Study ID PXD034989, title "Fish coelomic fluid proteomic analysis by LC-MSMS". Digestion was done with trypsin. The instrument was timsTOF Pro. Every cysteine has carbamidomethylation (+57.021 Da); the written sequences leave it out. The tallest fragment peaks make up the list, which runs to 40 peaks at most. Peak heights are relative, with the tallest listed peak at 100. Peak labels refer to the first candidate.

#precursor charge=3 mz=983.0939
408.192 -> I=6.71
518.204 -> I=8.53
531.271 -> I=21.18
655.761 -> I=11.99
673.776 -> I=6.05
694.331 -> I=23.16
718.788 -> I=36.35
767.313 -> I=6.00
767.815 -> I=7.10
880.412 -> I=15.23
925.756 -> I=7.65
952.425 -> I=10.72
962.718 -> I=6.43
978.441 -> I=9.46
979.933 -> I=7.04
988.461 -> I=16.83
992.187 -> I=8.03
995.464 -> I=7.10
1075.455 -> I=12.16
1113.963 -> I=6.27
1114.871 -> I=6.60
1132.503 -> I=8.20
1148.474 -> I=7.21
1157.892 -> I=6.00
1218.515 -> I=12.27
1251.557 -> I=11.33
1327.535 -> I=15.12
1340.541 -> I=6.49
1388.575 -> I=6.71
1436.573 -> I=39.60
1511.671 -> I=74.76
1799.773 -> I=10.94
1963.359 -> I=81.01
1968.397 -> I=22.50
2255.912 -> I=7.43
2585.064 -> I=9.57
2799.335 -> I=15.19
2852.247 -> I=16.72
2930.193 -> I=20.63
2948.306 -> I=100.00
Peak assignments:
531.271: y4+
694.331: y5+ +Y
880.412: y6+ +W
1251.557: y9+ +QEN
1511.671: y11+ +PY
1799.773: y13+ +CQ
408.192: b3+ +M(ox)FI
518.204: b8++
1148.474: b9+ +L
1436.573: b11+ +CQ
718.788: b11++
767.313: b12++ +P
767.815: b12++ isotope
Sequence: M(ox)FIHCNTDLCQPYQENWYCVPR - fairly confident, 90%
Modified residues: oxidation on M1; Elemental formula: C128H183N35O38S4; Calculated monoisotopic mass: 2946.2346 Da; Mass error: +8.6 ppm; Intensity explained: 38%; Cleavages seen: 9 of 21; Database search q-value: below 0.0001; Residues whose order the peaks leave open: M1-I3, H4-D8, C10-Q11, Q14-N16, C19-R22